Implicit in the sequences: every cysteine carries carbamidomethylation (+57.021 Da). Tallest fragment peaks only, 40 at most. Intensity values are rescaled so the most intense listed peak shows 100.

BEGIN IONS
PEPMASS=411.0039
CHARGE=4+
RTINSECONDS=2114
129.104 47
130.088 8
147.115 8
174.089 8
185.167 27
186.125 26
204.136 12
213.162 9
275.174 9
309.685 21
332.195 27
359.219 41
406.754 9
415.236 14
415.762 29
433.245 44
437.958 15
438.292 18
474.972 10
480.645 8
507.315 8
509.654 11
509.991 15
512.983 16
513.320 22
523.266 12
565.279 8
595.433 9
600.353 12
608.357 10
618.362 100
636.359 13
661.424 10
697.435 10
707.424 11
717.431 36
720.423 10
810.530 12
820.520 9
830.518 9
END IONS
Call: NSQLRIVLVGKTGAGK
Assignment confidence: 0.99
Also possible: none
Molecular formula: C71H129N23O21
Bond coverage: 11 of 15
Source protein: GTPase IMAP family member 4 (GIMAP4, Q9NUV9)
Protein's organism: Homo sapiens
Stretches of unproven order: L4-V7, G10-K11
Annotated peaks: 147.115 -> y1 | 204.136 -> y2 | 275.174 -> y3 | 332.195 -> y4 | 433.245 -> y5 | 618.362 -> y7 | 309.685 -> y7++ | 717.431 -> y8 | 359.219 -> y8++ | 830.518 -> y9 | 415.762 -> y9++ | 437.958 -> y13+++ | 480.645 -> y14+++ | 509.654 -> y15+++ | 129.104 -> y1-H2O | 130.088 -> y1-NH3 | 186.125 -> y2-H2O | 415.236 -> y5-H2O | 600.353 -> y7-H2O | 406.754 -> y9-H2O++ | 174.089 -> a2 | 185.167 -> internal IV-CO | 213.162 -> internal IV | 438.292 -> y13+++ isotope | 509.991 -> y15+++ isotope

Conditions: The sample is from Homo sapiens. Digestion was done with trypsin. Fragmentation technique: HCD.